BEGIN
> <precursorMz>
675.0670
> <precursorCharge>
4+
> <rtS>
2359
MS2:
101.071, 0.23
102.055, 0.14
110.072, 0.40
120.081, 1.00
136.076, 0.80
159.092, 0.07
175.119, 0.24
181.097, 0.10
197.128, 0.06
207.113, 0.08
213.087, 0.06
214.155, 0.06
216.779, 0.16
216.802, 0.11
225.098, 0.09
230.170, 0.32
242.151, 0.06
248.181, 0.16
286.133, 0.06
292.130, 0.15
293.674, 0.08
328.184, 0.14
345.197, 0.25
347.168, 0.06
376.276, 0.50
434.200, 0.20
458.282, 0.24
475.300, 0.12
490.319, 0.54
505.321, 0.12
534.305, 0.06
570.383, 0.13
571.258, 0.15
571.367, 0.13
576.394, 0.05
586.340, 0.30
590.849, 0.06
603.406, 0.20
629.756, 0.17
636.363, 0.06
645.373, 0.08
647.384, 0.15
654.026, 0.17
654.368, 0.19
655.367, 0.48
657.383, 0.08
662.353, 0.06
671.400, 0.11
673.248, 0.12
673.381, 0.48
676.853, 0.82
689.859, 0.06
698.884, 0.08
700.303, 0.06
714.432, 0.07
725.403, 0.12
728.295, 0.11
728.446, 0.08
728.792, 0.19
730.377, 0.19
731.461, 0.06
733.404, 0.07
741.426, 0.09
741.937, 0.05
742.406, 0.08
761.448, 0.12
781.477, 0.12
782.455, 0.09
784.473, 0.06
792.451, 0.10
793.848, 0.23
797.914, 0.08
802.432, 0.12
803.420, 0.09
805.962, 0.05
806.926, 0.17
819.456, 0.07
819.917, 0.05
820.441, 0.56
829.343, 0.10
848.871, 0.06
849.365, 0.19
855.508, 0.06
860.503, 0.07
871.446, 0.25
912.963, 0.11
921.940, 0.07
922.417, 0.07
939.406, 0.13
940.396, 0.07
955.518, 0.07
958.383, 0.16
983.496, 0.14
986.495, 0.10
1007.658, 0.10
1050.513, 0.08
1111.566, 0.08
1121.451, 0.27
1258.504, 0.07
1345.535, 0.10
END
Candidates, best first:
1) (tmt)-DLQSFYQLQSHYEEEHSGDR	0.99
Modifications: a TMT 6/10/11-plex tag on the N-terminus | Elemental formula: C114[13C]4H170N31[15N]O41 | Theoretical neutral mass: 2696.2306 Da | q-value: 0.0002 | Organism: Rattus norvegicus | Measured neutral mass: 2696.239 Da | Residues whose order the peaks leave open: S4-F5, L8-Q9, G18-D19
Fragment matches: 101.07 -> imm. Q | 102.06 -> imm. E | 110.07 -> imm. H | 120.08 -> imm. F | 136.08 -> imm. Y | 175.12 -> y(1) | 214.16 -> int LQ-CO | 225.10 -> int SH | 230.17 -> whole tag | 242.15 -> int LQ | 286.13 -> y(5) 2+ | 292.13 -> int YQ | 345.20 -> b(1) | 347.17 -> y(3) | 434.20 -> y(4) | 458.28 -> b(2) | 571.26 -> y(5) | 586.34 -> b(3) | 629.76 -> y(10) 2+ | 655.37 -> b(4)-H2O | 700.30 -> y(6) | 728.30 -> y(12)-H2O 2+ | 728.79 -> y(12)-NH3 2+ | 792.45 -> a(5) | 793.85 -> y(13) 2+ | 802.43 -> b(5)-H2O | 803.42 -> b(5)-NH3 | 820.44 -> b(5) | 829.34 -> y(7) | 848.87 -> y(14)-H2O 2+ | 849.37 -> y(14)-NH3 2+ | 939.41 -> y(15) 2+ | 958.38 -> y(8) | 983.50 -> b(6) | 1111.57 -> b(7) | 1121.45 -> y(9) | 1258.50 -> y(10) | 1345.54 -> y(11)

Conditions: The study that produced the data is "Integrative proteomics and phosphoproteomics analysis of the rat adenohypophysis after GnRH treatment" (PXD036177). Material from Rattus norvegicus was analysed. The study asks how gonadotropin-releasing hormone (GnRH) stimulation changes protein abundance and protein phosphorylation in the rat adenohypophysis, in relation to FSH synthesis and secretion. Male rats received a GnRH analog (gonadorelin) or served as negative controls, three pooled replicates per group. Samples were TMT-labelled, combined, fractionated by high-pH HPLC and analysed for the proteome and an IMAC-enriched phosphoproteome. The sample: material: adenohypophysis; multiplexed conditions: negative control and GnRH (gonadorelin) treated. Cleaved with trypsin. Recorded with HCD fragmentation (instrument: Q Exactive HF).